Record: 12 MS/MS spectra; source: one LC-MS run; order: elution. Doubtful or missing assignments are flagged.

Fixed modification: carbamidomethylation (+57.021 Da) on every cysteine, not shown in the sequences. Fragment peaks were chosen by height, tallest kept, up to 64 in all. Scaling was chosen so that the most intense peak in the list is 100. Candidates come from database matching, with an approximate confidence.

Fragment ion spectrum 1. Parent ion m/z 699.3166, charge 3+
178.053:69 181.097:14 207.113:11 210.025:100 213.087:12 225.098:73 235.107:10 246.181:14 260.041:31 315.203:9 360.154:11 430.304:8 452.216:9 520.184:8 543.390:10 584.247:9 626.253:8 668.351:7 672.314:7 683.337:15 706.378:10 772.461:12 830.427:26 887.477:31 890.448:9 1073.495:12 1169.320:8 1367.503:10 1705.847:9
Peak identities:
mz,ion
225.098,b2
887.477,y8
246.181,y2
772.461,y7
360.154,PDF internal
543.390,y5
584.247,b5
430.304,y4
520.184,PDFC internal
Ranking:
  SHPDFCTSNYDNDIALVK - 90%
Theoretical neutral mass: 2094.9317 Da | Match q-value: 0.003 | Peptide ends: one end was not made by the enzyme

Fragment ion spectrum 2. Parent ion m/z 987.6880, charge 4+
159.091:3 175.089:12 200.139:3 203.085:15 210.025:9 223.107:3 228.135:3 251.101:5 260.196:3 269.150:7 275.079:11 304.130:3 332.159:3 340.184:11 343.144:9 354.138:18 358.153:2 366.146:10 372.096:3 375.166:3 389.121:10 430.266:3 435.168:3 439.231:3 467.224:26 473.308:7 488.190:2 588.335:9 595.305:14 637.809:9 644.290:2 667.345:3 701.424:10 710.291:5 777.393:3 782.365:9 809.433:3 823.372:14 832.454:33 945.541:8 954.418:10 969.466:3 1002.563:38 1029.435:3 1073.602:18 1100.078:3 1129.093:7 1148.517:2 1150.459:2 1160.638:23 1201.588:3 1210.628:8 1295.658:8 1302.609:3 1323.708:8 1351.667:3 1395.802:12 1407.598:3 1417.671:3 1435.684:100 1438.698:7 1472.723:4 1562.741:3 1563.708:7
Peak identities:
mz,ion
275.079,b2
389.121,b3
200.139,y2-H2O
372.096,b3-NH3
1150.459,y22++
488.190,b4
Ranking:
  CNNVGVNIYVDAVINHMCGAGGGEGTHSTCGTYFNAK via the M+3 peak - 55%

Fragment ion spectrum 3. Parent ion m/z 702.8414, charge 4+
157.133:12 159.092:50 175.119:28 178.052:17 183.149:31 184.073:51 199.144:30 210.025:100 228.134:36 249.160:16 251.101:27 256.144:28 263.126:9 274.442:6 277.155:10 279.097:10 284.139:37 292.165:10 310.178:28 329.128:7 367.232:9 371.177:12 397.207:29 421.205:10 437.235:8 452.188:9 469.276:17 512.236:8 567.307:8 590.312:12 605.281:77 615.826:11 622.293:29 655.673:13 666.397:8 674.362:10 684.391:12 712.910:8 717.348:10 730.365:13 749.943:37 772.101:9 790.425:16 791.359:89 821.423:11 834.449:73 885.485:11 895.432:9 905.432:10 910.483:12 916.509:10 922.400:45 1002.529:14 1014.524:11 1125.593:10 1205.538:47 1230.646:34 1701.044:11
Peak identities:
mz,ion
791.359,y6
605.281,y5
834.449,b8
159.092,imm W
1205.538,y9
922.400,y7
1230.646,b12
397.207,ADPL internal
175.119,y1
371.177,PLC internal
615.826,b12++
452.188,HQAD internal
Ranking:
  VLLGHQADPLADPLCPWMWGCNVR via the M+3 peak - 90%
Theoretical neutral mass: 2804.3349 Da | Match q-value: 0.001

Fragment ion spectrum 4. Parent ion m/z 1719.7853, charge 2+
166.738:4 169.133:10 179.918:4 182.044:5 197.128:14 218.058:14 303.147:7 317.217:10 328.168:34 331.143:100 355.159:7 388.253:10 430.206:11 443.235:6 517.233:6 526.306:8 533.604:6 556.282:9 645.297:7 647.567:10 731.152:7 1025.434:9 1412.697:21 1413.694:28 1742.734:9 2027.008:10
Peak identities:
mz,ion
331.143,b3
1413.694,y14 M+1
1412.697,y14
218.058,b2
197.128,VP internal
430.206,b4
169.133,VP-CO internal
388.253,y4
317.217,y3
355.159,APGE internal
303.147,a3
Ranking:
  CGLVPVM[Oxidation]VEQYDADLCSAPGEASSYYAVAVAK via the M+2 peak - 35%
  CGLVPVM[Oxidation]VEQ[Deamidated]YDADLCSAPGEASSYYAVAVAK via the M+1 peak - 20%
A deamidated peptide is hard to tell from a heavier isotope of the unmodified one.

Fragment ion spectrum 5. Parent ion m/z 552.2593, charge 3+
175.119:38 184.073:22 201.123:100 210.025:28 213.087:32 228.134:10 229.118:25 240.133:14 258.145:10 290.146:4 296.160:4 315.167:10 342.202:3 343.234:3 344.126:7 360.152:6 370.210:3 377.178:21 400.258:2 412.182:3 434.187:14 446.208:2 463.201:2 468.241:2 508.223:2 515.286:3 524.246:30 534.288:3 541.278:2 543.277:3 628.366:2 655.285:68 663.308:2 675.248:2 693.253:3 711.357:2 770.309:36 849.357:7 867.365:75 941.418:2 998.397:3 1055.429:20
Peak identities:
mz,ion
201.123,a2
867.365,y7
655.285,y5
175.119,y1
770.309,y6
213.087,PD internal
524.246,y4
229.118,b2
377.178,y3
1055.429,y9
434.187,y7++
240.133,LSG-H2O internal
258.145,LSG internal
228.134,GIG internal
315.167,SGIG internal
344.126,MPD internal
849.357,y7-H2O
360.152,y3-NH3
290.146,y2
342.202,b3
998.397,y8
693.253,PDMFSD internal
468.241,b5-H2O
Ranking:
  DILSGIGMPDMFSDR via the M+1 peak - 99%
Theoretical neutral mass: 1652.7538 Da | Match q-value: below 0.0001

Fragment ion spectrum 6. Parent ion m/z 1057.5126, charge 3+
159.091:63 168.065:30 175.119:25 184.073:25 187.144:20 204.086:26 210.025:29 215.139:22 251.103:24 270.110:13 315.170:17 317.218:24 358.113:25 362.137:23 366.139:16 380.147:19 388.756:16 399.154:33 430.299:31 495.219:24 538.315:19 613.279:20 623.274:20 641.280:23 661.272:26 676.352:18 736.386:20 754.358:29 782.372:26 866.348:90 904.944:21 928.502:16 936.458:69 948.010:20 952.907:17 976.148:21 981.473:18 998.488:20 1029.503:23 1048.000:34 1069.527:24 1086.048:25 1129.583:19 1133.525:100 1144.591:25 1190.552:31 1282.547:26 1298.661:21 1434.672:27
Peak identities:
mz,ion
936.458,y15++
159.091,imm W
399.154,PN[Deamidated]GE internal
430.299,y4
1086.048,y17++
317.218,y3
641.280,PN[Deamidated]GEEL internal
1029.503,y16++
998.488,y8
981.473,y8-NH3
270.110,PN[Deamidated]G internal
Ranking:
  TGSPN[Deamidated]GEELILWPLYDQKEEYM[Oxidation]ELGLK via the M+1 peak - 60%

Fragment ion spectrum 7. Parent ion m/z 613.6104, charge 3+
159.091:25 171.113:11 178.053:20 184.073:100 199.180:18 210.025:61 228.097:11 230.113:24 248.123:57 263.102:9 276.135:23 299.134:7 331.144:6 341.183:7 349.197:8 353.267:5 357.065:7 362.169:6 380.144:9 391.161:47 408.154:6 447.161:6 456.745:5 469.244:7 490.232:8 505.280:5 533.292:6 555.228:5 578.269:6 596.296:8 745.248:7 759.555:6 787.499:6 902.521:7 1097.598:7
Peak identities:
mz,ion
248.123,y2
391.161,b3
230.113,y2-H2O
276.135,b2
380.144,SEY internal
490.232,QDFV internal
578.269,y5
331.144,IGC internal
408.154,y3
447.161,y4-H2O
362.169,DFV internal
Ranking:
  FQDFVSEYMLIGCTQ via the M+1 peak - 85%
Theoretical neutral mass: 1836.8063 Da | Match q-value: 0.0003

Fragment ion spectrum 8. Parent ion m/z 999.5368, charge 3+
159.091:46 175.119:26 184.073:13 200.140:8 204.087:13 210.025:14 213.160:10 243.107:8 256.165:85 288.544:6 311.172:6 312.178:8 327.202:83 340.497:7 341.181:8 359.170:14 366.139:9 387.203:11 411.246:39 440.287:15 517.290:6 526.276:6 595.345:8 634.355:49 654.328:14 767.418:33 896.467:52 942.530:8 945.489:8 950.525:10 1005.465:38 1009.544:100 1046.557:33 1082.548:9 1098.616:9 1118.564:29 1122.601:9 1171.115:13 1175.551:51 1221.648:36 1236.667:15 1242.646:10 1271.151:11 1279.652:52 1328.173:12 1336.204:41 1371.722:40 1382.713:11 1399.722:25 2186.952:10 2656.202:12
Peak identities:
mz,ion
1009.544,y8
256.165,b2
327.202,b3
896.467,y7
411.246,y3
1221.648,y20++
1046.557,b9
767.418,y6
175.119,y1
1399.722,y11
1236.667,y10
440.287,b4
654.328,y5
1171.115,y19++
1382.713,y11-NH3
312.178,y2
243.107,NQ internal
311.172,PVN internal
526.276,y4
Ranking:
  [Carbamyl]-VIALDTSFRPVNQLYNIIELQDVHR - 90%
Theoretical neutral mass: 2995.5880 Da | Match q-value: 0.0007

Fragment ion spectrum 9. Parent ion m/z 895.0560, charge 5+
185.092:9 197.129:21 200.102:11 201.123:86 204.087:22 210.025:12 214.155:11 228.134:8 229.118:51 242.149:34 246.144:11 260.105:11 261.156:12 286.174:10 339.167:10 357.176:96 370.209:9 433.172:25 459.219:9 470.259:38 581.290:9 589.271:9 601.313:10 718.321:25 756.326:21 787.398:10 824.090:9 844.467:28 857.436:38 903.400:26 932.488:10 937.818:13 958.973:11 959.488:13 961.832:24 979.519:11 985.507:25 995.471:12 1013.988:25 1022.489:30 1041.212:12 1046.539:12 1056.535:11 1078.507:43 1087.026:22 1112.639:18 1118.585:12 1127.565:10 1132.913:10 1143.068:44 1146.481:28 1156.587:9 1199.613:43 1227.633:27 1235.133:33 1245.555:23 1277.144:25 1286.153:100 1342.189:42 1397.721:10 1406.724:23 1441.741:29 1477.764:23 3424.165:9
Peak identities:
mz,ion
357.176,b3
201.123,a2
229.118,b2
1143.068,y19++
1199.613,y20++
1342.189,y23++
470.259,b4
857.436,y22+++
242.149,LQ internal
1235.133,y21++
1022.489,y17++
1441.741,y25++
844.467,y7
1277.144,y22-NH3++
1013.988,y17-NH3++
959.488,y8
937.818,y24+++
261.156,y2
200.102,AQ internal
1056.535,b9
260.105,QM internal
214.155,LQ-CO internal
286.174,ITA internal
1397.721,y24-NH3++
339.167,b3-H2O
787.398,y13++
601.313,y10++
581.290,b5-NH3
370.209,QIQ internal
459.219,QTTQ internal
228.134,QV internal
Ranking:
  DLQIQTTQQMQTTAAQITALLQQVQDKEDEIDRVQAENK via the M+1 peak - 85%
Theoretical neutral mass: 4469.2344 Da | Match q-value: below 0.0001

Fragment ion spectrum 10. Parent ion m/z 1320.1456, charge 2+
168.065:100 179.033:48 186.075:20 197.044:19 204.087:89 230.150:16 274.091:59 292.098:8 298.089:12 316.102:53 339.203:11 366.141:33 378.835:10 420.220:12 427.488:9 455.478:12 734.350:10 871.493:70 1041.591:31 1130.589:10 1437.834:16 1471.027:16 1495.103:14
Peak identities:
mz,ion
871.493,y7
1041.591,y9
1437.834,y12
420.220,y3
Ranking:
  FMASMGTNDSASPLWGLPLQLSWK via the M+2 peak - 55%

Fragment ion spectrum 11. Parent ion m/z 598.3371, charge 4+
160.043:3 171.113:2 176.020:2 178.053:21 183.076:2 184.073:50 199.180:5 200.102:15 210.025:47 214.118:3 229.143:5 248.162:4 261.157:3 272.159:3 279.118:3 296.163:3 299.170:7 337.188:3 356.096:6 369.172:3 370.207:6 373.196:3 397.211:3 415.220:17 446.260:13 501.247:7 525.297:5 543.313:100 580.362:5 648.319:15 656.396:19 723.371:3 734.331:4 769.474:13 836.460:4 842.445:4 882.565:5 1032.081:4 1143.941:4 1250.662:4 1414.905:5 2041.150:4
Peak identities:
mz,ion
543.313,y5
656.396,y6
200.102,b2
648.319,b6
446.260,y4
769.474,y7
299.170,b3
501.247,b5
370.207,b4
882.565,y8
525.297,y5-H2O
248.162,y2
272.159,y5++
261.157,LF internal
279.118,MF internal
183.076,b2-NH3
171.113,VA internal
Ranking:
  AQVAMFPLSGASSLFILLPPTTK via the M+1 peak - 99%
Theoretical neutral mass: 2388.3127 Da | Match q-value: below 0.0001

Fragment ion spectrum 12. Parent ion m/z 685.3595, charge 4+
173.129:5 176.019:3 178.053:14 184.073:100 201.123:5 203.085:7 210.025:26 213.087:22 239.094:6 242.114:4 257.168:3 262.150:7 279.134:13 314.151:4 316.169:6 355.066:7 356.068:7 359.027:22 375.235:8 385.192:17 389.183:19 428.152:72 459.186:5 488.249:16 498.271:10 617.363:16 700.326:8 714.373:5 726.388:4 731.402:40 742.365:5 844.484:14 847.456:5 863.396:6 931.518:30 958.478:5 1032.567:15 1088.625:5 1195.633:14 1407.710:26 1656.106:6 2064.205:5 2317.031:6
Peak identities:
mz,ion
731.402,y6
931.518,y8
1407.710,y12
389.183,PSGF internal
488.249,PSGFV internal
617.363,y5
1032.567,y9
1195.633,y10
844.484,y7
375.235,y3
262.150,y2
203.085,b2
316.169,b3
714.373,y6-NH3
242.114,PSG internal
Ranking:
  MAILDVSLPSGFVPDYTSLNELLSR via the M+1 peak - 90%
Theoretical neutral mass: 2736.4044 Da | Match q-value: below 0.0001

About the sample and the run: The sample was taken from Salmo salar. The sample: material: blood plasma. Digestion was done with trypsin. Tandem mass spectra were obtained on Q Exactive.